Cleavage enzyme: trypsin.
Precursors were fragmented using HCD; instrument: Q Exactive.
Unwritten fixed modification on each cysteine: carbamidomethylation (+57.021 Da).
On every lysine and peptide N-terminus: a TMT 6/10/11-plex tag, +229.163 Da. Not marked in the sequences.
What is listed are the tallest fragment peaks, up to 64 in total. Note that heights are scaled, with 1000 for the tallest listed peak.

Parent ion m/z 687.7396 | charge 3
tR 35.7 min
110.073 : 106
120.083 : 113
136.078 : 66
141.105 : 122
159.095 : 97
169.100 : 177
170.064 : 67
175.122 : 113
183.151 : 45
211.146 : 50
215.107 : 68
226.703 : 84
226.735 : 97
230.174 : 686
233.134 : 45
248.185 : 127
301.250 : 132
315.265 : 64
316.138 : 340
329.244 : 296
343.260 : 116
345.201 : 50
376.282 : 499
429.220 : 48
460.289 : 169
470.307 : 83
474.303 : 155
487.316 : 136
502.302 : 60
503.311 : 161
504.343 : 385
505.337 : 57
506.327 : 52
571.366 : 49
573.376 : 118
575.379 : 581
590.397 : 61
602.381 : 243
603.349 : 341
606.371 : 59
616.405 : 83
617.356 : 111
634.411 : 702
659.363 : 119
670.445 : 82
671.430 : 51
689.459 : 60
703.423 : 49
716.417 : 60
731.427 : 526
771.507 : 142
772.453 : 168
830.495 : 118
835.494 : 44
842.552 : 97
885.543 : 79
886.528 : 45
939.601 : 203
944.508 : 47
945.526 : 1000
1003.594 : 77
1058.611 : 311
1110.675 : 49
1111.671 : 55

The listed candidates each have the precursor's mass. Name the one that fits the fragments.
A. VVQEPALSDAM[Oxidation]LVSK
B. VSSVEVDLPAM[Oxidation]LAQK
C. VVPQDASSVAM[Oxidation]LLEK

Choose B, VSSVEVDLPAM[Oxidation]LAQK.

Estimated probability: 0.99
Ion assignments: int PA-CO (141.105), int PA (169.100), int LP-CO (183.151), int LP (211.146), int VD (215.107), whole tag (230.174), a1+ (301.250), int PAM[Oxidation] (316.138), b1+ (329.244), y1+ (376.282), int LPAM[Oxidation] (429.220), y7-CH4SO++ (470.307), y2-NH3+ (487.316), y7++ (502.302), b3+ (503.311), y2+ (504.343), y2+ isotope (505.337), y3+ (575.379), b4+ (602.381), a5+ (703.423), b5+ (731.427), y5-CH4SO+ (771.507), b6+ (830.495), y6-CH4SO+ (842.552), y7-CH4SO+ (939.601), b7+ (945.526), y7+ (1003.594), b8+ (1058.611)